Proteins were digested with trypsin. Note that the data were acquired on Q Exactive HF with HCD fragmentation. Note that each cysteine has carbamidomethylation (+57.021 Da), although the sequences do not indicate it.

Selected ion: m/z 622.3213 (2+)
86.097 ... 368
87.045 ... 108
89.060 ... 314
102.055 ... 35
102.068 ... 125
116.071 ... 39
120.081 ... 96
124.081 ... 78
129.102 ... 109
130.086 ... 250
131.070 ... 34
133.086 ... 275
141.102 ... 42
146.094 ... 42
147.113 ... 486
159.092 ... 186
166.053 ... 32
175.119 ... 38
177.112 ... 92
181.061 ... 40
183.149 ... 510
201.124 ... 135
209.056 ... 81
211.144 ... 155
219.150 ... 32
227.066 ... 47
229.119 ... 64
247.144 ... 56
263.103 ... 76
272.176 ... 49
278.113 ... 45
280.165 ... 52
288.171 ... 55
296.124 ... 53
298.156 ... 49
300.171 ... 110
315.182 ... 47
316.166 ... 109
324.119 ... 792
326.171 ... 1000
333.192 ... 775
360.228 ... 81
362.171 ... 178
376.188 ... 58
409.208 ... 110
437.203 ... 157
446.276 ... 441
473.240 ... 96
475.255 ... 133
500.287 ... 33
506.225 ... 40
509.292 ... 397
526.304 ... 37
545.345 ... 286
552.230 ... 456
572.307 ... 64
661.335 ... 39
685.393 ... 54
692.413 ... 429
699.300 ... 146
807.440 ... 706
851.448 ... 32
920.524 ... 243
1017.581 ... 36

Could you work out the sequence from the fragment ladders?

From precursor m/z 622.3213 and charge 2+, the neutral mass comes to 1242.628 Da.

y series, C-terminal end first, starting from the mass of water plus a proton (19.018):
y1 147.113: +128.095 = K
y2 333.192: +186.079 = W
y3 446.276: +113.084 = L/I
y4 545.345: +99.069 = V
y5 692.413: +147.068 = F
y6 807.440: +115.027 = D
y7 920.524: +113.084 = L/I
y8 1017.581: +97.057 = P
Gap from the last y ion to MH+: 226.05 = a gap that this step does not resolve

b series, read from the N-terminus, starting from a proton (1.007):
b(n) 227.066: +226.059 = a gap that this step does not resolve
b(n) 324.119: +97.053 = P
b(n) 437.203: +113.084 = L/I
b(n) 552.230: +115.027 = D
b(n) 699.300: +147.070 = F

Result: <226.059>PLDFVLWK, incomplete where a mass is shown. Leu and Ile weigh the same, so both are written L.

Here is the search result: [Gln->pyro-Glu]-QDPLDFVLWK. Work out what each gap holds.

226.059 = [Gln->pyro-Glu]-QD (calculated 226.059)
Its calculated mass is 1242.628 Da, and the precursor gives 1242.628.

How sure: 99%
Fragment matches:
ion	m/z
imm L/I	86.097
imm F	120.081
y1-H2O	129.102
y1-NH3	130.086
y1	147.113
imm W	159.092
internal-PL-CO	183.149
internal-LD-CO	201.124
b2-H2O	209.056
internal-PL	211.144
internal-FV-CO	219.150
b2	227.066
internal-LD	229.119
internal-FV	247.144
internal-DF	263.103
internal-LW-CO	272.176
a3	296.124
internal-LW	300.171
y2-H2O	315.182
y2-NH3	316.166
b3	324.119
internal-DPL	326.171
y2	333.192
internal-FVL	360.228
internal-DFV	362.171
internal-LDF	376.188
a4	409.208
b4	437.203
y3	446.276
internal-PLDF	473.240
internal-LDFV	475.255
y8-H2O++	500.287
y8++	509.292
y4	545.345
b5	552.230
internal-PLDFV	572.307
internal-PLDFVL	685.393
y5	692.413
b6	699.300
y6	807.440
y7	920.524
y8	1017.581